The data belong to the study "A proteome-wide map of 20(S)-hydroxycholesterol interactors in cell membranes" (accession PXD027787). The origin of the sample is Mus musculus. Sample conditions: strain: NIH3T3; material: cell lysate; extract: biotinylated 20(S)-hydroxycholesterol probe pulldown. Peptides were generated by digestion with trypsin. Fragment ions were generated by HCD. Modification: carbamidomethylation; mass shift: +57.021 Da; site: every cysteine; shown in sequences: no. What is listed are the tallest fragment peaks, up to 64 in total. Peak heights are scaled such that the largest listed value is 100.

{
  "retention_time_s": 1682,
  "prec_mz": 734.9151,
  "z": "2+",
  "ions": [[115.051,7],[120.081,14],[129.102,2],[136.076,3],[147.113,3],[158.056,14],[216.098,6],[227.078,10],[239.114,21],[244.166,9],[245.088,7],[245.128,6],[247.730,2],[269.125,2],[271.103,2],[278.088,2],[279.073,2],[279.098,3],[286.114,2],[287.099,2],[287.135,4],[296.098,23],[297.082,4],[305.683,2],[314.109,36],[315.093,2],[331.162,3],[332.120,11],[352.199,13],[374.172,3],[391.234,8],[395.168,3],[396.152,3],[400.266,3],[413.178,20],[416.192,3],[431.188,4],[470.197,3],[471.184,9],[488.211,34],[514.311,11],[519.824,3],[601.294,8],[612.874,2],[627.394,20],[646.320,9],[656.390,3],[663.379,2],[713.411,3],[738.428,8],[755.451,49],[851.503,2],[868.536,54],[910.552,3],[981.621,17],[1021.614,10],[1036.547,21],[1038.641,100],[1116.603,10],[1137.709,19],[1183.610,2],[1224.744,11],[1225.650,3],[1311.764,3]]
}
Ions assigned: 147.113 = y1 | 244.166 = y2 | 400.266 = y3 | 514.311 = y4 | 627.394 = y5 | 755.451 = y6 | 868.536 = y7 | 981.621 = y8 | 1038.641 = y9 | 519.824 = y9^2 | 1137.709 = y10 | 1224.744 = y11 | 612.874 = y11^2 | 1311.764 = y12 | 656.390 = y12^2 | 158.056 = b1 | 245.088 = b2 | 332.120 = b3 | 431.188 = b4 | 488.211 = b5 | 601.294 = b6 | 129.102 = y1-H2O | 738.428 = y6-NH3 | 851.503 = y7-NH3 | 1021.614 = y9-NH3 | 227.078 = b2-H2O | 314.109 = b3-H2O | 315.093 = b3-NH3 | 413.178 = b4-H2O | 470.197 = b5-H2O | 471.184 = b5-NH3 | 331.162 = SSVG internal
Best candidate: (carb)-NSSVGLIQLNRPK, probability 90%
Elemental formula: C62H109N21O20
Mass error: -0.1 ppm
Matched intensity: 72%